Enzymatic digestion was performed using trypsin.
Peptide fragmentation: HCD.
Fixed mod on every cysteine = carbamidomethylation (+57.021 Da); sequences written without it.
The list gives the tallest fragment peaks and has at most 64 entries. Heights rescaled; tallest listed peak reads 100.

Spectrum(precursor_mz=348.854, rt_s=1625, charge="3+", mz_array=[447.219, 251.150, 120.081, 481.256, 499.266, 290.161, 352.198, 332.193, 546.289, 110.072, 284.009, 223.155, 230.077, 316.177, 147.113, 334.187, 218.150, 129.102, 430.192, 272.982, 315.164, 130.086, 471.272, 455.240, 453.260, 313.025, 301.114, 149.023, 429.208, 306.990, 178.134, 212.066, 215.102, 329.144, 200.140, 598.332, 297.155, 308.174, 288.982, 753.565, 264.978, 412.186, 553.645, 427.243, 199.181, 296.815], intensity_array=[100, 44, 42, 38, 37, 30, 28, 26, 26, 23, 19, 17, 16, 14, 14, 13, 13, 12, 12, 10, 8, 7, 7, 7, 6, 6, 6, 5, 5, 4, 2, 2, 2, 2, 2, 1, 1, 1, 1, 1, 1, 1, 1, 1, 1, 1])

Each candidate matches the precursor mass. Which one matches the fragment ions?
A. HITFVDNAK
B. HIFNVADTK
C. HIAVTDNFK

HITFVDNAK, choice A. Series b and y, matched ions: 9 for A, 2 for B and 2 for C.

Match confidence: confident, 99%
Annotated peaks:
- imm(H), 110.072
- imm(F), 120.081
- y1-H2O, 129.102
- y1-NH3, 130.086
- y1, 147.113
- y2-H2O, 200.140
- int(VD), 215.102
- y2, 218.150
- a2, 223.155
- int(DN), 230.077
- b2, 251.150
- int(DNA), 301.114
- y3-NH3, 315.164
- int(VDN), 329.144
- y3, 332.193
- b3-H2O, 334.187
- b3, 352.198
- y4-H2O, 429.208
- y4-NH3, 430.192
- y4, 447.219
- a4, 471.272
- b4-H2O, 481.256
- b4, 499.266
- y5, 546.289
- b5, 598.332